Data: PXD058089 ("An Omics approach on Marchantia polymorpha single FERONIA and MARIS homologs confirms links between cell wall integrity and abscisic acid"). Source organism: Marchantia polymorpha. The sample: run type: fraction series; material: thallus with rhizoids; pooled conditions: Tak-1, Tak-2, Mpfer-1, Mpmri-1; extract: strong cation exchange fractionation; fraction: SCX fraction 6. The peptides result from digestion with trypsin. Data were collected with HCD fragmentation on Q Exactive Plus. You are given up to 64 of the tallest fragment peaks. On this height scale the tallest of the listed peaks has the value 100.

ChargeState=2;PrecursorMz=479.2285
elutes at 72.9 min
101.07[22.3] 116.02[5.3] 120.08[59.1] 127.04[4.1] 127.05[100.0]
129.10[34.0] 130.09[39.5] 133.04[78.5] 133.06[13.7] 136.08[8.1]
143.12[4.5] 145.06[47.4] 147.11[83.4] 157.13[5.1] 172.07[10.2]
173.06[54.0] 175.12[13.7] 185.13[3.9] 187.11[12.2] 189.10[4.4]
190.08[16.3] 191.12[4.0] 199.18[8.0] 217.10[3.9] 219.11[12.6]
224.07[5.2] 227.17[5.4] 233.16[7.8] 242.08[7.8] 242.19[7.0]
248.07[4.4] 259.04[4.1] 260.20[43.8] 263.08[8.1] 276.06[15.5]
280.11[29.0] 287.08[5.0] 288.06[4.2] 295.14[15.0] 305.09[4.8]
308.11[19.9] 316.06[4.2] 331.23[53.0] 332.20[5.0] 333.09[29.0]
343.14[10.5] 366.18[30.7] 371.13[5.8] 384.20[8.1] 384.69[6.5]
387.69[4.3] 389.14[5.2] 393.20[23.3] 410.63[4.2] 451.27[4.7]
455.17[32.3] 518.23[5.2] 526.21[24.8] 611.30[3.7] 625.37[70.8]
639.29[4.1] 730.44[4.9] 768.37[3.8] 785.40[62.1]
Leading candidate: GDC[Carbamidomethyl]FFALK
Confidence: very strong
Could also be: none in contention
Chemical formula: C44H64N10O12S
Monoisotopic mass: 956.4426 Da
Mass error: -0.1 ppm
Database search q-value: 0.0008
Neutral mass: 956.442 Da
What each peak is:
120.08	imm F
129.10	y1-H2O
130.09	y1-NH3
133.04	imm C(cam)
145.06	a2
147.11	y1
157.13	AL-CO internal
173.06	b2
185.13	AL internal
191.12	FA-CO internal
219.11	FA internal
242.19	y2-H2O
248.07	DC[Carbamidomethyl]-CO internal
260.20	y2
276.06	DC[Carbamidomethyl] internal
280.11	C[Carbamidomethyl]F-CO internal
295.14	FF internal
305.09	a3
308.11	C[Carbamidomethyl]F internal
331.23	y3
332.20	FAL internal
333.09	b3
366.18	FFA internal
384.69	y6-NH3++
393.20	y6++
455.17	C[Carbamidomethyl]FF internal
526.21	C[Carbamidomethyl]FFA internal
625.37	y5
768.37	y6-NH3
785.40	y6